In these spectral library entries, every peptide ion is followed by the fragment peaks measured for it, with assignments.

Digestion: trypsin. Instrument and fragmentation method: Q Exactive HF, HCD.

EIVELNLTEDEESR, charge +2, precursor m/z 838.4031
[120.081,87]; [152.105,82]; [175.119,131] y1; [184.528,84]; [197.128,197]
[201.123,127] internal VE-CO; [215.139,781] a2; [225.123,116] b2-H2O; [228.134,94] internal LN; [229.119,341] internal VE
[243.134,622] b2; [262.152,165] y2; [296.195,125]; [324.193,261] b3-H2O; [342.204,241] b3
[357.178,112] internal ELN; [372.180,107]; [391.195,95] y3; [444.434,90]; [453.239,129] b4-H2O
[470.261,80] internal ELNL; [471.247,281] b4; [520.237,316] y4; [561.456,117]; [625.337,106]
[635.267,240] y5; [764.310,147] y6; [765.303,95]; [865.352,888] y7; [876.403,90]
[978.435,523] y8; [1075.474,112] y9-NH3; [1092.483,999] y9; [1205.566,600] y10; [1232.581,97]
[1233.484,121]; [1334.596,482] y11; [1335.616,302]; [1412.305,104]; [1433.677,377] y12
Est. probability: 99%

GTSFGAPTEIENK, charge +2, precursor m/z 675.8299
[120.080,228] F immonium; [131.081,74] a2; [141.066,68] b2-H2O; [147.113,75] y1; [150.072,51]
[159.076,123] b2; [183.076,68]; [207.113,197] internal SF-CO; [210.087,110]; [228.098,257] b3-H2O
[235.108,71] internal SF; [240.134,59]; [246.106,61] b3; [261.155,138] y2; [274.119,77] internal SFG-H2O
[290.524,51]; [292.129,92] internal SFG; [310.139,77] internal PTE-H2O; [328.150,109] internal PTE; [329.161,75]
[371.137,78]; [372.189,94] y3-H2O; [390.198,165] y3; [415.715,75] y7^2+; [431.656,64]
[485.217,68]; [503.222,95] b6-H2O; [503.286,141] y4; [554.144,63]; [570.284,74]
[617.808,64]; [632.308,75]; [632.617,82]; [632.953,87]; [812.410,100] y7-H2O
[830.426,999] y7; [901.468,136] y8; [902.458,97]; [958.487,520] y9; [1105.550,88] y10
Est. probability: 99%

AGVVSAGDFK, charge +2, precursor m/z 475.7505
[120.080,69] F immonium; [129.065,81] b2; [129.102,194] y1-H2O; [130.086,50] y1-NH3; [147.113,128] y1
[157.097,59] internal GV; [171.149,118] internal VV-CO; [175.118,28]; [183.113,145]; [187.108,46] internal VS
[199.144,42] internal VV; [200.139,41] a3; [201.123,140]; [228.134,406] b3; [244.092,53] internal AGD
[276.170,52] y2-H2O; [294.181,496] y2; [299.207,56]; [313.115,27]; [315.168,31] internal VSAG
[331.124,105] internal SAGD; [409.211,36] y3; [430.194,51]; [448.214,31]; [450.198,42]
[460.185,38]; [460.287,35]; [466.228,127] y4; [478.192,44]; [537.266,232] y5
[559.357,34]; [577.263,24]; [606.292,62] y6-H2O; [624.298,999] y6; [705.359,37] y7-H2O
[723.366,661] y7; [729.430,75]; [822.438,38] y8; [872.915,28]; [879.463,93] y9
Est. probability: 99%

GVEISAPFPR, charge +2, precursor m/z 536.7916
[120.081,31] F immonium; [129.102,332] a2; [130.086,32]; [136.076,113]; [147.112,36]
[149.044,93]; [157.097,236] b2; [157.133,32]; [167.055,221]; [175.119,42] y1
[183.148,28]; [187.144,43]; [197.127,48]; [199.180,35]; [215.139,125]
[221.084,29]; [223.063,31]; [225.041,55]; [239.094,59]; [255.146,102] y2-NH3
[258.650,29]; [272.171,56] y2; [281.050,88]; [286.140,170] b3; [299.061,999]
[312.155,37]; [344.976,120]; [359.028,158]; [415.037,189]; [416.038,199]
[499.272,33]; [516.293,316] y4; [587.331,119] y5; [616.378,28]; [674.361,532] y6
[787.444,251] y7; [857.528,39]; [861.407,32]; [888.472,36]; [916.479,153] y8
Est. probability: 99%

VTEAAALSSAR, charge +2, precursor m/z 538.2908
[128.107,191]; [129.102,148]; [130.065,189]; [130.086,81]; [132.080,104]
[147.113,143]; [159.092,661]; [167.055,133]; [170.060,159]; [173.128,420] a2
[175.119,137] y1; [183.113,331] b2-H2O; [201.123,319] b2; [203.103,108] internal TE-CO; [215.139,82]
[218.150,76]; [231.097,181] internal TE; [257.092,121]; [299.062,335]; [301.060,354]
[302.134,211] internal TEA; [312.155,212] b3-H2O; [319.197,201]; [325.151,89]; [333.187,70] y3
[361.027,103]; [373.172,104] internal TEAA; [401.205,71] b4; [417.036,116]; [420.220,431] y4
[515.319,480]; [533.305,532] y5; [604.342,740] y6; [675.378,819] y7; [687.372,78]
[746.415,999] y8; [801.409,157]; [875.458,992] y9; [888.449,178]; [976.507,253] y10
Est. probability: 99%

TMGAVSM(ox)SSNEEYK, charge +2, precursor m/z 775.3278
[135.044,180]; [157.097,698]; [168.067,165]; [205.100,999] a2; [233.096,370] b2
[290.117,857] b3; [361.154,335] b4; [557.143,217]; [568.267,254] y4; [601.234,181]
[769.335,339] y6; [856.371,811] y7; [952.918,252]; [1003.398,299] y8; [1026.440,707] y9-CH4SO
[1090.445,944] y9; [1125.506,406] y10-CH4SO; [1150.532,273]; [1189.494,376] y10; [1253.568,370] y12-CH4SO
Est. probability: 99%